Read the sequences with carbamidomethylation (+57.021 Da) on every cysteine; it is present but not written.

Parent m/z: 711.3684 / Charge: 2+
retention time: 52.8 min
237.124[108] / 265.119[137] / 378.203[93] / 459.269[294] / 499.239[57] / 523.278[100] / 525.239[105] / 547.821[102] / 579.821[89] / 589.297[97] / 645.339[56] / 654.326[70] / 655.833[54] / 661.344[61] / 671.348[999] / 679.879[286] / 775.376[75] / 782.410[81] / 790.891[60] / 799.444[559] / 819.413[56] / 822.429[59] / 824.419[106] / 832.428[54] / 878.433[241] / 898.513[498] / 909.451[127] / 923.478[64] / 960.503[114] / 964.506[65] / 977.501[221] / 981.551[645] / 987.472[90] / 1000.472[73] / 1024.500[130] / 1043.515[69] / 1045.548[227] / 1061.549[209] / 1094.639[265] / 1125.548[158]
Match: TETIVSSSVSAGGAR
How sure: 0.60
Could also be: other (prob. 0.40)
Measured neutral mass: 1420.722 Da
Annotated peaks: 878.433 [y10+]; 977.501 [y11+]

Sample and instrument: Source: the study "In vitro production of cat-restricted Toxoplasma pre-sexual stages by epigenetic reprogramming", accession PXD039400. The study's record names Homo sapiens and Toxoplasma gondii RH. Conditions of this sample: strain: RH AP2XII-1 mAID / AP2XI-2 mAID; material: infected human foreskin fibroblast cells; genotype: AP2XII-1 and AP2XI-2 conditional double knockdown (auxin-inducible degron); treatment: indole-3-acetic acid (AP2 depletion); time: 48 h; medium: DMEM with 10% fetal bovine serum. The protease used was trypsin. The spectra were recorded on Q Exactive HF.